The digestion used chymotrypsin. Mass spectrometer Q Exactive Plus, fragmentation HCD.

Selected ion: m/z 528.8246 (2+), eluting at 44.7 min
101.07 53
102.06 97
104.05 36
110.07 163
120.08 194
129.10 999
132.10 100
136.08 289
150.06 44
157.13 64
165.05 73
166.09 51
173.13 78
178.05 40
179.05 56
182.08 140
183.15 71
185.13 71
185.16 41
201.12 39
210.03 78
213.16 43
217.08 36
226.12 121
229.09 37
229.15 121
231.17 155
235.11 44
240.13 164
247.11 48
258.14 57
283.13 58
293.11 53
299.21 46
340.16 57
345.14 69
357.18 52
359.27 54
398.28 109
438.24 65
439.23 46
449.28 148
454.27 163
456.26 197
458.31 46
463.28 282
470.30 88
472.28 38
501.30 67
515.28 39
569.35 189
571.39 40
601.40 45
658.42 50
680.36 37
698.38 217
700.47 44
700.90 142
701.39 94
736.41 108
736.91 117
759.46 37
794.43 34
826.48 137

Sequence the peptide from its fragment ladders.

Taking the precursor at m/z 528.8246 with its charge of 2+, we get a neutral mass of 1055.635 Da.

y ions, from the C-terminus, starting at water plus a proton (19.018):
y1 132.10: +113.08 = L/I
y2 231.17: +99.07 = V
y3 359.27: +128.10 = K
y5 601.40: +242.13 = a gap that fits E + L/I, or K + N (order open)
y6 700.47: +99.07 = V
From the final y ion to the full peptide (MH+): 356.17 = unidentified residues

We read the b series from the N-terminus, starting from a proton (1.007):
b(n) 229.09: +228.08 = a gap that fits M + P, or N + N (order open)
b(n) 456.26: +227.17 = a gap that fits K + V (order open)
b(n) 569.35: +113.09 = L/I
b(n) 698.38: +129.03 = E
b(n) 826.48: +128.10 = K
Taking water and the last b ion from MH+ leaves 212.15 = a gap that fits L/I + V (order open)

Joining the ladders at b 229.09 and y 700.47: 128.09 = K

What the steps support is [228.08]KVLEKVL; they leave the rest open. Mass does not tell L from I, so L stands for either.

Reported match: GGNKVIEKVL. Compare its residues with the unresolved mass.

GGN accounts for the 228.08 gap (calc. 228.086).
Peptide mass: 1055.634 Da (calculated).

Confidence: 99%
Peak labels:
y1: 132.10
y2: 231.17
y3: 359.27
y5: 601.40
y6: 700.47
b3: 229.09
b5: 456.26
b6: 569.35
b7: 698.38
b8: 826.48
b9++: 463.28
y2-H2O: 213.16
y4-H2O: 470.30
b4-NH3: 340.16
b5-H2O: 438.24
b5-NH3: 439.23
b9-H2O++: 454.27
imm. E: 102.06